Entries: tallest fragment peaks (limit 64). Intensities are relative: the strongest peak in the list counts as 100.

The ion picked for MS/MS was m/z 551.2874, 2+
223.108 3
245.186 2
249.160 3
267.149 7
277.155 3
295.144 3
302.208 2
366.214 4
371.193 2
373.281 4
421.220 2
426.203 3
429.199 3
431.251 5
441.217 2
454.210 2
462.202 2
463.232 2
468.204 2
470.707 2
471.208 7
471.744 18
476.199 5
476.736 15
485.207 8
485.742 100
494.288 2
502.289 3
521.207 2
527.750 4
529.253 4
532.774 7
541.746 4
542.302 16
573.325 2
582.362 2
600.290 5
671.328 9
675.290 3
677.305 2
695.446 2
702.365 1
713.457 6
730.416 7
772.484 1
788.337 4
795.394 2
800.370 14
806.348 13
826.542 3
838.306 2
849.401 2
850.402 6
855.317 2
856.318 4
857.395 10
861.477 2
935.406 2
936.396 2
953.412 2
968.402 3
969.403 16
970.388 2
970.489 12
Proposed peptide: GRWEAAEGLL
ID confidence: very high
Mods: none
Chemical formula: C49H76N14O15
Calculated mass: 1100.5615 Da
Error: -1.1 ppm
Share of listed intensity explained: 45%
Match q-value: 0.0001
Protein: Coatomer subunit epsilon (COPE, O14579)
Organism: Homo sapiens
Observed mass: 1100.560 Da
Order not fixed by the main ion series: G1-W3
Assigned peaks:
m/z 245.186: y2
m/z 302.208: y3
m/z 371.193: internal AEGL
m/z 429.199: b8^2+
m/z 431.251: y4
m/z 476.736: b9-18^2+
m/z 485.742: b9^2+
m/z 502.289: y5
m/z 529.253: b4
m/z 573.325: y6
m/z 600.290: b5
m/z 671.328: b6
m/z 702.365: y7
m/z 800.370: b7
m/z 857.395: b8

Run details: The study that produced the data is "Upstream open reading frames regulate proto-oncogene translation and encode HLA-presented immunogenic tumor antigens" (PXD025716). In terms of species, the sample is from Homo sapiens. Conditions of this sample: material: CD34-enriched hematopoietic progenitor cells from mobilized blood; clinical group: benign (no hematological malignancy); extract: HLA class I peptides (W6/32 immunoaffinity); method: nano-LC-MS/MS, Orbitrap Fusion Lumos, CID, positive. The experiment did not involve protease digestion of the sample. The data were collected using CID fragmentation.